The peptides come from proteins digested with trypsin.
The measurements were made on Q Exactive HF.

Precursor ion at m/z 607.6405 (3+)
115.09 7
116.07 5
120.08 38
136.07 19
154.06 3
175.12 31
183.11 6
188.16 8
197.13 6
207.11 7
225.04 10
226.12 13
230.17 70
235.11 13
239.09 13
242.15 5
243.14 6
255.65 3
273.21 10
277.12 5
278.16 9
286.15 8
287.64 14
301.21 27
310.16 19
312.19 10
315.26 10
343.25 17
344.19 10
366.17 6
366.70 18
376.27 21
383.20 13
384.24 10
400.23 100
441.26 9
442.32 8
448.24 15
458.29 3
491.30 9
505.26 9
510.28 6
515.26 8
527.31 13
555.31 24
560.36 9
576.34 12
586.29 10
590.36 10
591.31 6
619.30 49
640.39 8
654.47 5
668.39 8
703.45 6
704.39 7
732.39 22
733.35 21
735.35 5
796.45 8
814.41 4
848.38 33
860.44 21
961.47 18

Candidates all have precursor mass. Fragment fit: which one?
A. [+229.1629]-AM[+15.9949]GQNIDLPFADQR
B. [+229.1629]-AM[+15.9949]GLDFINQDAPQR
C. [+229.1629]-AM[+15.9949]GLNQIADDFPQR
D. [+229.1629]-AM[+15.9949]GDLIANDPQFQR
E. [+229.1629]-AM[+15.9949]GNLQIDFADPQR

Option E, [+229.1629]-AM[+15.9949]GNLQIDFADPQR. In terms of matched b and y ions, the counts are 7 for A, 6 for B, 9 for C, 4 for D and 13 for E.

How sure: 99%
Fragment assignments: y(1) (175.12), y(3) (400.23), y(4) (515.26), y(5) (586.29), y(6) (733.35), y(7) (848.38), y(8) (961.47), b(1) (301.21), b(2) (448.24), b(3) (505.26), b(4) (619.30), b(5) (732.39), b(6) (860.44), y(2)-NH3 (286.15), y(3)-NH3 (383.20), b(2)-CH4SO (384.24), b(3)-CH4SO (441.26), b(4)-CH4SO (555.31), b(5)-CH4SO (668.39), b(6)-CH4SO (796.45), a(1) (273.21), a(4) (591.31), a(5) (704.39), internal-PQ (226.12), internal-LQ (242.15), Imm-F (120.08), whole tag (230.17)